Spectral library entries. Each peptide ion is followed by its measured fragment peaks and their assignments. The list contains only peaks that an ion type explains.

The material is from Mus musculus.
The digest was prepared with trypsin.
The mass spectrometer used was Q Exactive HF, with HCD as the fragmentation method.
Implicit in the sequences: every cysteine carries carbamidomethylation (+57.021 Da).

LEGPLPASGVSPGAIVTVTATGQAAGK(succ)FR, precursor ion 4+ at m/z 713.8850
101.071 18 Q immonium
102.055 9 E immonium
120.081 100 F immonium
155.081 24 int. GP
158.092 10 y1-NH3+
173.091 10 int. TA
173.128 26 int. VT-CO
175.118 26 y1+
183.113 16 int. VT-H2O
183.149 13 int. PL-CO
185.164 9 int. IV-CO
186.087 11 int. GQ
201.123 21 int. VT
211.143 13 int. PL
212.102 16 int. ATG-H2O
213.159 10 int. IV
215.138 25 a2+
226.118 31 int. PGA
230.113 9 int. ATG
243.136 18 b2+
287.134 9 int. TGQ
300.155 9 b3+
313.149 15 int. PASG
322.186 21 y2+
339.202 17 int. PGAI
412.216 12 int. PASGV
482.297 10 a5+
499.248 15 int. PASGVS
510.291 21 b5+
607.320 57 y4+
678.357 66 y5+
749.393 41 y6+
822.432 14 b9+
877.447 14 y7+
921.494 11 b10+
934.468 25 y8+
1008.528 9 b11+
1035.522 19 y9+
1106.558 9 y10+
1207.606 12 y11+
1233.648 12 b14+
Reliability: firm